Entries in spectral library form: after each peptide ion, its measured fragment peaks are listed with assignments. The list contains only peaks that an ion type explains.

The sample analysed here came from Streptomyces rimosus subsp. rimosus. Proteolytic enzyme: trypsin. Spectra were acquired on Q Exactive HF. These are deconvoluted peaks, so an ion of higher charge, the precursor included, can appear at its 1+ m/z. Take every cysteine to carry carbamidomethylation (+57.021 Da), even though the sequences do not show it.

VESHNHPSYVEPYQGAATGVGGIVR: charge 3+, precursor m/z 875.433
229.118	4	b2
233.129	17	internal PY-CO
261.125	14	internal PY
389.182	20	internal PYQ
501.316	15	y5
567.253	7	b5
600.383	5	y6
657.405	28	y7
676.318	10	a6
704.313	33	b6
758.453	37	y8
829.491	41	y9
862.892	5	b15++
870.385	10	b8-H2O
888.399	9	b8
900.528	18	y10
957.550	95	y11
1023.465	12	a9
1033.455	26	b9-H2O
1051.461	36	b9
1067.599	11	y12-H2O
1068.586	14	y12-NH3
1085.609	39	y12
1122.539	11	a10
1150.530	41	b10
1248.674	14	y13
1262.557	4	b11-NH3
1279.573	100	b11
1327.709	6	y14-H2O
1345.726	48	y14
1376.627	23	b12
1511.693	7	a13
1539.679	11	b13
1667.751	8	b14
Assignment confidence: 0.99

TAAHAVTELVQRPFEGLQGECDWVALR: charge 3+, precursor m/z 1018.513
280.141	5	internal AAH
353.194	12	a4
381.188	17	b4
424.231	7	a5
452.226	24	b5
551.295	11	b6
644.389	20	y5
1105.508	6	y9
1277.698	4	b12
1403.673	7	y12
1776.843	10	y15
1932.940	6	y16
2043.973	4	y17-NH3
2061.002	7	y17
2160.069	14	y18
2273.153	21	y19
2402.196	20	y20
2486.217	4	y21-NH3
2503.248	70	y21
2584.291	5	y22-H2O
2602.317	76	y22
2673.351	100	y23
2792.377	4	y24-H2O
2810.410	24	y24
Assignment confidence: 0.99

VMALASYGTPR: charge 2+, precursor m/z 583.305
86.097	99	imm(L/I)
104.054	32	imm(M)
157.134	19	internal AL-CO
175.119	56	y1
185.129	18	internal AL
203.085	13	internal MA
203.122	86	a2
231.116	76	b2
255.145	17	y2-NH3
272.172	17	y2
302.154	60	b3
316.172	14	internal MAL
376.187	29	y7++
430.241	20	y4
593.306	19	y5
680.337	59	y6
751.373	100	y7
864.459	44	y8
935.495	67	y9
Assignment confidence: 0.99

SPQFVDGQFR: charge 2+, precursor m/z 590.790
84.045	31	imm(Q-NH3)
88.040	21	imm(D)
101.072	70	imm(Q)
120.081	36	imm(F)
157.098	43	a2
175.120	100	y1
185.093	27	b2
507.269	66	y4
622.295	52	y5
721.364	40	y6
868.431	76	y7
979.466	15	y8-NH3
996.492	19	y8
1093.542	16	y9
Assignment confidence: 0.99

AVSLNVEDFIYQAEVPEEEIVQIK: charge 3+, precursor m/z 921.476
199.108	3	internal PE-CO
201.087	4	internal AE
227.103	5	internal PE
258.145	4	b3
292.130	15	internal YQ
329.146	4	internal QAE
356.145	6	internal PEE
363.166	4	internal YQA
371.229	4	b4
388.256	6	y3
485.188	12	internal PEEE
485.271	3	b5
487.325	9	y4
584.341	5	b6
598.272	12	internal PEEEI
600.409	4	y5
697.340	10	internal PEEEIV
729.452	4	y6
828.410	4	b8
958.460	4	b9-NH3
975.479	9	b9
987.538	6	y8
1070.547	6	b10-H2O
1084.590	100	y9
1088.563	15	b10
1183.660	12	y10
1251.627	6	b11
1312.701	7	y11
1383.739	8	y12
Assignment confidence: 0.99